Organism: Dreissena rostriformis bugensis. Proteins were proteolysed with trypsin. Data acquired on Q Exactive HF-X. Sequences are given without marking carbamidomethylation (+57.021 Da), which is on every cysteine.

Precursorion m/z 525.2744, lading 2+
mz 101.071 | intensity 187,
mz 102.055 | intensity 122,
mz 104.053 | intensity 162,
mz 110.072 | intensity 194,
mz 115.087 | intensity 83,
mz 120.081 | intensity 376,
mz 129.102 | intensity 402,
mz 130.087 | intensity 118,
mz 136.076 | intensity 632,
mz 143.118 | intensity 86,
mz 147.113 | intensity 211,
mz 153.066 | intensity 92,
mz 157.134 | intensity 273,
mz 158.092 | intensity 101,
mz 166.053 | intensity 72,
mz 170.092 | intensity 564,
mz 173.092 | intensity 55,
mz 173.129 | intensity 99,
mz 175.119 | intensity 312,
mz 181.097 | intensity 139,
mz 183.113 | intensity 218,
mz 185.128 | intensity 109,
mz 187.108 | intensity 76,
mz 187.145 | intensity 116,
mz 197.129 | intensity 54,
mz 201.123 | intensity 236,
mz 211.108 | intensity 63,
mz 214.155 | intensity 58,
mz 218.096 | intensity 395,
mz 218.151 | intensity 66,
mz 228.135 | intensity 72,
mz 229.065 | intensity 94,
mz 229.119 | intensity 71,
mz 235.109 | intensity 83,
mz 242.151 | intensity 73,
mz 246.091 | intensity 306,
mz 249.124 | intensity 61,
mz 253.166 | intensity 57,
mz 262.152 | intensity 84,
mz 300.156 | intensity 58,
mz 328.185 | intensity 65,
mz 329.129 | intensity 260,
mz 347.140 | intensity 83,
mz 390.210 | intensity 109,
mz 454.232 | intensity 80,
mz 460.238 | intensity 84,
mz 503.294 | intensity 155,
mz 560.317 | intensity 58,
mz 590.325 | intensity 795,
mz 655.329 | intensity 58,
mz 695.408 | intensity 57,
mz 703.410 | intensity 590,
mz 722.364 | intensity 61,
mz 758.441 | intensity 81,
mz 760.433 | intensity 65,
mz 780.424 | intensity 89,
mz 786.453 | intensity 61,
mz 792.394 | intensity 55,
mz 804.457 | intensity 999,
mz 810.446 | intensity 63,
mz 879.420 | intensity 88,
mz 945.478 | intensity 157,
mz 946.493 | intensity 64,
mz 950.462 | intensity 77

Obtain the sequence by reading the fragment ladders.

The neutral mass is 1048.534 Da for the 2+ precursor at m/z 525.2744.

Reading from the C-terminal end, the y series starts at water plus a proton (19.018):
y1 175.119: +156.101 = R
y2 262.152: +87.033 = S
y3 390.210: +128.058 = Q
y4 503.294: +113.084 = L/I
y5 590.325: +87.031 = S
y6 703.410: +113.085 = L/I
y7 804.457: +101.047 = T
Delta (MH+ - last y): 245.08 = perhaps M + N (order unknown)

The b ions, taken from the N-terminus, build up from a proton (1.007):
b2 246.091: +245.084 = perhaps M + N (order unknown)
b3 347.140: +101.049 = T

Together the steps give <245.084>TLSLQSR, with each open stretch written as its mass. Leu and Ile weigh the same, so both are written L.

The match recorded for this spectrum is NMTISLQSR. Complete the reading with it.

NM weighs 245.083, for the gap of 245.084.
Whole peptide: calculated 1048.534 Da, measured 1048.534.

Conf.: confident, 99%
Interpreted peaks: 175.119 = y1 | 262.152 = y2 | 390.210 = y3 | 503.294 = y4 | 590.325 = y5 | 703.410 = y6 | 804.457 = y7 | 246.091 = b2 | 347.140 = b3 | 158.092 = y1-NH3 | 786.453 = y7-H2O | 229.065 = b2-NH3 | 329.129 = b3-H2O | 218.096 = a2 | 173.129 = int IS-CO | 183.113 = int IS-H2O | 201.123 = int IS | 214.155 = int LQ-CO | 242.151 = int LQ | 101.071 = Imm-Q | 104.053 = Imm-M